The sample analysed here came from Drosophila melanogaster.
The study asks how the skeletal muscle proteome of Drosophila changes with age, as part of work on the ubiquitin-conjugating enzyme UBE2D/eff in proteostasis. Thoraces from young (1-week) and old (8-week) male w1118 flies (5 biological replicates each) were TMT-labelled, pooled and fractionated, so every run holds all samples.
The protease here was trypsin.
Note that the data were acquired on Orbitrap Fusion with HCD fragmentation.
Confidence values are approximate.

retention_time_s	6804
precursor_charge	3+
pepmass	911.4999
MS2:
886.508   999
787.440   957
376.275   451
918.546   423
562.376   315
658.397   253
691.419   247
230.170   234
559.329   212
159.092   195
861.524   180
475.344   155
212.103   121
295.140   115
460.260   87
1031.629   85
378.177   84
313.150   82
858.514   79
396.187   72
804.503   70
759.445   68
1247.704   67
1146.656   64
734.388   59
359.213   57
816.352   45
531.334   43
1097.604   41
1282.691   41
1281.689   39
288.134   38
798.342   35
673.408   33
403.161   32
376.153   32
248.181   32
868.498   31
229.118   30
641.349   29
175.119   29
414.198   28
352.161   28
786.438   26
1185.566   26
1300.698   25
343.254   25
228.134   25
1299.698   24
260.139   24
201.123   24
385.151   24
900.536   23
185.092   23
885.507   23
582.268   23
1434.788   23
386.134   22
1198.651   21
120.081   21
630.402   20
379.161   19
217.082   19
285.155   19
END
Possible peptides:
1. (tmt)-ETVVEVPNTTWTDIGGLESVK(tmt), probability 99%
Mods: a TMT 6/10/11-plex tag on the N-terminus and a TMT 6/10/11-plex tag on K21
Formula: C116[13C]8H200N26[15N]2O40
Theoretical neutral mass: 2731.4686 Da
Share of listed intensity explained: 90%
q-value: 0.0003
Measured neutral mass: 2731.478 Da
Residues the ladder does not order: P7-N8
Identified fragments:
mz,ion
159.092,imm. W
201.123,internal TV
212.103,internal PN
217.082,internal TD
228.134,internal IGG
229.118,internal VE
230.170,intact tag
260.139,internal TW-CO
288.134,internal TW
295.140,internal PNT-H2O
313.150,internal PNT
359.213,b1
376.275,y1
385.151,internal WTD-H2O
403.161,internal WTD
414.198,internal PNTT
460.260,b2
475.344,y2
531.334,a3
559.329,b3
562.376,y3
630.402,a4
658.397,b4
673.408,y4-H2O
691.419,y4
759.445,a5
787.440,b5
804.503,y5
858.514,a6
861.524,y6
868.498,b6-H2O
886.508,b6
900.536,y7-H2O
918.546,y7
1031.629,y8
1097.604,b8
1146.656,y9
1198.651,b9
1247.704,y10
1281.689,b10-H2O
1282.691,b10-H2O isotope
1299.698,b10
1300.698,b10 isotope